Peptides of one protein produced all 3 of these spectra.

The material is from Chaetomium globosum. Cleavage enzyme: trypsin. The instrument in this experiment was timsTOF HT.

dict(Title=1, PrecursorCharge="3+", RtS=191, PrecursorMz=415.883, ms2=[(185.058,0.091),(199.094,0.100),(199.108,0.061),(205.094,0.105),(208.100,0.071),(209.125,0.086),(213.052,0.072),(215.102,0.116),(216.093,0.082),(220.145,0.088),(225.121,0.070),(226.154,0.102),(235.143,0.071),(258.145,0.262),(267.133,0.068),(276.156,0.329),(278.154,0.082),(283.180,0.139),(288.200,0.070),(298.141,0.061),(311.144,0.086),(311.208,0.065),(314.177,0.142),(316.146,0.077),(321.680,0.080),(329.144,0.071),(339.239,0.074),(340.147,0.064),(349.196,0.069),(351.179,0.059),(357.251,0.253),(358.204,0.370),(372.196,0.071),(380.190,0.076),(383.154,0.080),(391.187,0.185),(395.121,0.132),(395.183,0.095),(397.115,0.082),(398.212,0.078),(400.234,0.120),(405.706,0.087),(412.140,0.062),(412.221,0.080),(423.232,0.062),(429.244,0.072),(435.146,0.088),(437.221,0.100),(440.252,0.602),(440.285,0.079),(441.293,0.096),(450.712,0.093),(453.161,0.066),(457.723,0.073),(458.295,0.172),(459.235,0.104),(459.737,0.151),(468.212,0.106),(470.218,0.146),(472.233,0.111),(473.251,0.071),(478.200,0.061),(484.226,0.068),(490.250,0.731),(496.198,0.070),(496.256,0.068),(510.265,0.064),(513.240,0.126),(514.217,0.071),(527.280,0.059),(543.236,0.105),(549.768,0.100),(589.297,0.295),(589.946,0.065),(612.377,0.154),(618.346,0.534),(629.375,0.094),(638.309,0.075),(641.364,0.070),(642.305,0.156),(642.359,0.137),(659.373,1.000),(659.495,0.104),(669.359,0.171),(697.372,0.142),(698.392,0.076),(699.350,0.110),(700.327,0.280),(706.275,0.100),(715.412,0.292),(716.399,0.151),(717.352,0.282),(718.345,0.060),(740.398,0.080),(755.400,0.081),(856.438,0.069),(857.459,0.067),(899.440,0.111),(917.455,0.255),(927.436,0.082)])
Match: NTLSDPKVDEK
Probability: 0.99
Ions assigned: y_2-H2O at 258.15; y_2 at 276.16; y_6-H2O^2 at 349.20; y_6^2 at 358.20; y_3 at 391.19; int(DPKV) at 440.25; y_8-NH3^2 at 450.71; y_8^2 at 459.24; y_4-H2O at 472.23; y_4 at 490.25; b_5-H2O at 513.24; b_5-NH3 at 514.22; y_5 at 618.35; y_6 at 715.41; y_8-H2O at 899.44; y_8 at 917.46

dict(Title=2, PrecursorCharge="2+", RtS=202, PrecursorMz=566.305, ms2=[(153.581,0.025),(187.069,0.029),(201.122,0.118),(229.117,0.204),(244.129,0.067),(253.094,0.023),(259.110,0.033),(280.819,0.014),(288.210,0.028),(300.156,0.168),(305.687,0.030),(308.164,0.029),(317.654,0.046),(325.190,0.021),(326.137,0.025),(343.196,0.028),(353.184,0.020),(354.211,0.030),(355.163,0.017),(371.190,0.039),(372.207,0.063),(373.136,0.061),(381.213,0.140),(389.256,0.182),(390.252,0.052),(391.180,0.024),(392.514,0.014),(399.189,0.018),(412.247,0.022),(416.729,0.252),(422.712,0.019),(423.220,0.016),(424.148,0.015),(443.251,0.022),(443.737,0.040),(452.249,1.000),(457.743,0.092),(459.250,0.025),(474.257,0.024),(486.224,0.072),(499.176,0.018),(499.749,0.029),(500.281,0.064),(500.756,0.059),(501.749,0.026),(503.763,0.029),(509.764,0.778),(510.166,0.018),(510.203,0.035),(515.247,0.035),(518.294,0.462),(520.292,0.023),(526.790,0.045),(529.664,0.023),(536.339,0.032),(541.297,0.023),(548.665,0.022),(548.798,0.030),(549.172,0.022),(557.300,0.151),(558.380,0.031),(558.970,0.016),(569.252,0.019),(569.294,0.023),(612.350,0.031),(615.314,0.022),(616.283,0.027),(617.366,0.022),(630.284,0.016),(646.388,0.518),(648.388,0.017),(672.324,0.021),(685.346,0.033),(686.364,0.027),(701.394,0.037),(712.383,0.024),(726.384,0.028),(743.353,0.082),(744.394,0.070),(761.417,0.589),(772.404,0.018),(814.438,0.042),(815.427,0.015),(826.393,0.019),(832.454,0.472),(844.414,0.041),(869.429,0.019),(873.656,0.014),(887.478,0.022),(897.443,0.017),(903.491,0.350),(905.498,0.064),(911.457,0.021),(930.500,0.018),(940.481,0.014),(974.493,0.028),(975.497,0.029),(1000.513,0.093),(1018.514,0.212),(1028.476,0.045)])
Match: LDAADKETLR
Probability: 0.99
Ions assigned: a_2 at 201.12; b_2 at 229.12; int(DK) at 244.13; b_3 at 300.16; a_4 at 343.20; b_4-H2O at 353.18; b_4 at 371.19; y_6-H2O^2 at 372.21; int(DAAD) at 373.14; y_6^2 at 381.21; y_3 at 389.26; y_7^2 at 416.73; b_8^2 at 422.71; y_8-H2O^2 at 443.25; y_8-NH3^2 at 443.74; y_8^2 at 452.25; b_5 at 486.22; y_4-H2O at 500.28; y_9-H2O^2 at 500.76; y_9^2 at 509.76; y_4 at 518.29; parent-H2O^2 at 557.30; y_5 at 646.39; b_7 at 743.35; y_6-NH3 at 744.39; y_6 at 761.42; y_7-H2O at 814.44; y_7-NH3 at 815.43; b_8-H2O at 826.39; y_7 at 832.45; b_8 at 844.41; y_8 at 903.49; y_9-H2O at 1000.51; y_9 at 1018.51

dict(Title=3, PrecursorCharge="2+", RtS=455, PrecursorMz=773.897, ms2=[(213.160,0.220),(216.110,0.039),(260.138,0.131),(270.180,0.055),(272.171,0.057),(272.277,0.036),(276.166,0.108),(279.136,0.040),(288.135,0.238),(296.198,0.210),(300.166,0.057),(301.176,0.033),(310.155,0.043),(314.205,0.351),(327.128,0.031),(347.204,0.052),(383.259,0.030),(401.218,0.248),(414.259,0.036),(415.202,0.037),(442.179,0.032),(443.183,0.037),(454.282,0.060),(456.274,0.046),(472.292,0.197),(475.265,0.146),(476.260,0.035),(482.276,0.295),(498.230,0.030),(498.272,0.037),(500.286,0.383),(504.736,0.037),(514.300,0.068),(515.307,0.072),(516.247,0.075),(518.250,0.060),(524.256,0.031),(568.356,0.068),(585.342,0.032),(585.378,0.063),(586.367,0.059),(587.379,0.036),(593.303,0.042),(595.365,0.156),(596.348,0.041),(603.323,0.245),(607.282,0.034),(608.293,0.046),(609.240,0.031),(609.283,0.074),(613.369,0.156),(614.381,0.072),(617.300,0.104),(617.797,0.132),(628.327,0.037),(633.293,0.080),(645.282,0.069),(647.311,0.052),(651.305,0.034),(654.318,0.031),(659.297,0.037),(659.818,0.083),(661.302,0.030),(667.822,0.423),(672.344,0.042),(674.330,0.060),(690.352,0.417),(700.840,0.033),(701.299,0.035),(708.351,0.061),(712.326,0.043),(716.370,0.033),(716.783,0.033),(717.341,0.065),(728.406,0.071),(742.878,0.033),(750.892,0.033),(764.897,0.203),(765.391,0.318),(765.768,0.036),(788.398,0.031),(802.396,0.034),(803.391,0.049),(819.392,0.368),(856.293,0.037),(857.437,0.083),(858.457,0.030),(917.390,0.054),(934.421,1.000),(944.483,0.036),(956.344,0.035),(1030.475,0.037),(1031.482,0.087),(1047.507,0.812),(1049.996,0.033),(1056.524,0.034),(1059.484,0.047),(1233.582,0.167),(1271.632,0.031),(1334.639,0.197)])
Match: IVTWLDESQQATR
Probability: 0.99
Ions assigned: b_2 at 213.16; int(TW-CO) at 260.14; y_2 at 276.17; int(TW) at 288.14; b_3-H2O at 296.20; b_3 at 314.21; y_3 at 347.20; int(TWL) at 401.22; a_4 at 472.29; y_4 at 475.27; b_4-H2O at 482.28; b_4 at 500.29; int(TWLD) at 516.25; y_9^2 at 524.26; a_5 at 585.38; b_5-H2O at 595.37; y_5 at 603.32; y_10-H2O^2 at 608.29; b_5 at 613.37; y_10^2 at 617.30; y_10^2 13C at 617.80; y_11-NH3^2 at 659.30; y_11^2 at 667.82; y_6-H2O at 672.34; y_6 at 690.35; y_12-H2O^2 at 708.35; y_12^2 at 717.34; b_6 at 728.41; parent-H2O^2 at 764.90; parent-NH3^2 at 765.39; y_7 at 819.39; b_7 at 857.44; y_8-NH3 at 917.39; y_8 at 934.42; b_8 at 944.48; y_9-NH3 at 1030.48; y_9 at 1047.51; y_10 at 1233.58; b_11 at 1271.63; y_11 at 1334.64

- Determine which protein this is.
  Heat shock 70 kDa protein (CHGG_08262, Q2GUU2).

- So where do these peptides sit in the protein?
  NTLSDPKVDEK (550-560), LDAADKETLR (561-570), IVTWLDESQQATR (576-588).

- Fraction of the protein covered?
  Coverage = 34/656 residues = 5%.